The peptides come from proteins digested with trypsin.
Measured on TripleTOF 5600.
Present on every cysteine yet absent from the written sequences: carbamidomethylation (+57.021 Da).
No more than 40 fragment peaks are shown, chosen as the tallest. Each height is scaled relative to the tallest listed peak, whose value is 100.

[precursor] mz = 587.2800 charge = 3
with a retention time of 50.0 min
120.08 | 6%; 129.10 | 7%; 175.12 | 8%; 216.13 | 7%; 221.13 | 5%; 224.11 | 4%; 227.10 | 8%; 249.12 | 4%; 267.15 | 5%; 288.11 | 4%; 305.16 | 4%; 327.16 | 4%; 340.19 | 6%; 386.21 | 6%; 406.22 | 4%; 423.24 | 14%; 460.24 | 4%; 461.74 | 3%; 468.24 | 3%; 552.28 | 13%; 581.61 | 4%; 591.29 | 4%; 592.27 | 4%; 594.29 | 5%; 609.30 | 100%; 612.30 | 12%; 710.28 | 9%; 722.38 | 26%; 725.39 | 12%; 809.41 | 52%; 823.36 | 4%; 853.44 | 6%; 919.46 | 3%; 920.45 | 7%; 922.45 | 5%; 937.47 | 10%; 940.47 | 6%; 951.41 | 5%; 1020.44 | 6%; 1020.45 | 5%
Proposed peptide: SKST[Phospho]PELQSLGETFR
Certainty: uncertain, 60%
Close rivals: SKS[Phospho]TPELQSLGETFR [outside chance, 35%]
Peaks accounted for (top candidate): 175.12 is y1, 423.24 is y3, 552.28 is y4, 609.30 is y5, 722.38 is y6, 809.41 is y7, 937.47 is y8, 216.13 is b2, 710.28 is b6, 823.36 is b7, 951.41 is b8, 305.16 is y2-NH3, 591.29 is y5-H2O, 592.27 is y5-NH3, 919.46 is y8-H2O, 920.45 is y8-NH3, 460.24 is y8-H2O++, 612.30 is b6-H3PO4, 725.39 is b7-H3PO4, 853.44 is b8-H3PO4, 940.47 is b9-H3PO4, 1020.44 is b9-H2O, 581.61 is prec-NH3+++, 221.13 is int. TF-CO, 227.10 is int. PE, 249.12 is int. TF, 340.19 is int. PEL, 468.24 is int. PELQ, 120.08 is imm. F